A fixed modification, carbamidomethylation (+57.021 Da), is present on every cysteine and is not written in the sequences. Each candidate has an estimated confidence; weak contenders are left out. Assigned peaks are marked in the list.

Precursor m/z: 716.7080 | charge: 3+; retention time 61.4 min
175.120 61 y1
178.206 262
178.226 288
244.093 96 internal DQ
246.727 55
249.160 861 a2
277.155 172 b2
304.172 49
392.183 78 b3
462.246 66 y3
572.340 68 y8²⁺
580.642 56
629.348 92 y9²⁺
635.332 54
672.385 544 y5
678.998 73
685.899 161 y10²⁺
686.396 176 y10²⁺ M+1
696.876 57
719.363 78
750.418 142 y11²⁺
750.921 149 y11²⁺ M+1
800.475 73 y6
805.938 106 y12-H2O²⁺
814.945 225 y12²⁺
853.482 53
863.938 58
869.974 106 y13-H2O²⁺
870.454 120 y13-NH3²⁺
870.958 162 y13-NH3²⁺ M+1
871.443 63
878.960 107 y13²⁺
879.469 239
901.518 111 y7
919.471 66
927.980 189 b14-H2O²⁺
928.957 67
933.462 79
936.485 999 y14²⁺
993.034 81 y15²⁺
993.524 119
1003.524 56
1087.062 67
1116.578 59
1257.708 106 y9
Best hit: YIDQEELNK[+114.0429]TKPIWTR
Assignment confidence: 99%
Modified residues: a diglycine remnant of ubiquitin on K9; Formula: C96H150N26O30; Precursor error: +0.5 ppm; Matched intensity: 73%; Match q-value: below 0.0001; Observed mass: 2147.102 Da; Residues whose order the peaks leave open: P12-I13, W14-T15

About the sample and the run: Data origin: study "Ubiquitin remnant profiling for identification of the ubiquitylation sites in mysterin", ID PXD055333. Taxonomy: Homo sapiens. Experimental condition: strain: HEK293T; material: cells; genotype: mysterin ATPase mutant (K2426A/K2775A) overexpression; extract: K-ε-GG ubiquitin remnant peptide enrichment. Peptides were produced with trypsin as the protease. Note that the data were acquired on Orbitrap Fusion Lumos with HCD fragmentation.